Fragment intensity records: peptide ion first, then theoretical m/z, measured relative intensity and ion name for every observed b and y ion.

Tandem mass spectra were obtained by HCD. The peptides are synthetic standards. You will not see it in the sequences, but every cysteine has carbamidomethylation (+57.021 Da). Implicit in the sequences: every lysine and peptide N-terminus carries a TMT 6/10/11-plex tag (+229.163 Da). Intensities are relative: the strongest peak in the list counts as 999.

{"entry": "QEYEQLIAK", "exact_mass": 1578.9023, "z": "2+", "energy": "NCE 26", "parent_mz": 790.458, "mzs": [358.229,376.276,447.313,487.271,560.397,650.335,673.481,779.377,801.540,907.436,930.582,1020.520,1093.646,1133.604,1204.641,1222.688], "intensities": [440,649,959,699,400,170,140,529,470,370,200,609,669,999,450,440], "ann": ["b1+","y1+","y2+","b2+","y3+","b3+","y4+","b4+","y5+","b5+","y6+","b6+","y7+","b7+","b8+","y8+"]}

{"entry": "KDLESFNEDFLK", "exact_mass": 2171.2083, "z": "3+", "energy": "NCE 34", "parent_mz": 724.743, "mzs": [294.218,351.731,376.276,408.273,472.794,489.360,516.310,587.428,589.845,636.428,646.866,711.387,751.455,768.901,815.539,842.435,880.498,898.977,944.582,994.541,1031.614,1178.682,1228.641,1292.725,1470.768,1536.795], "intensities": [40,939,619,140,559,450,440,30,280,579,619,480,390,999,20,200,160,90,60,150,40,20,50,20,30,20], "ann": ["b1++","b2++","y1+","b3++","b4++","y2+","b5++","b1+","b6++","y3+","b7++","b8++","y4+","b9++","b3+","b10++","y5+","b11++","b4+","y6+","b5+","b6+","y8+","b7+","y10+","b9+"]}

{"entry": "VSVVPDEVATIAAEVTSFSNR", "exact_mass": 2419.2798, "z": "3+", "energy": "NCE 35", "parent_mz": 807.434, "mzs": [175.119,289.162,376.194,416.271,515.339,523.262,610.294,614.407,711.342,810.410,826.487,939.453,955.530,1010.490,1054.598,1081.527,1125.635,1194.611,1226.683,1295.659], "intensities": [100,50,100,50,130,130,230,999,300,290,140,290,689,450,160,609,130,140,70,130], "ann": ["y1+","y2+","y3+","b2+","b3+","y4+","y5+","b4+","y6+","y7+","b6+","y8+","b7+","y9+","b8+","y10+","b9+","y11+","b10+","y12+"]}

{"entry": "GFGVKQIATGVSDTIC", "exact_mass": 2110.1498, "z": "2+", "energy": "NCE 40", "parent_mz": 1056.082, "mzs": [179.048,287.192,292.133,434.260,491.282,590.350,630.397,680.921,709.432,758.966,802.482,859.996,910.520,947.608,1075.666,1188.750,1259.788,1417.857], "intensities": [802,276,250,197,316,289,947,552,999,316,118,749,66,197,316,145,105,13], "ann": ["y1+","b1+","y2+","b2+","b3+","b4+","b8++","b9++","b10++","b11++","b12++","b13++","b14++","b5+","b6+","b7+","b8+","b10+"]}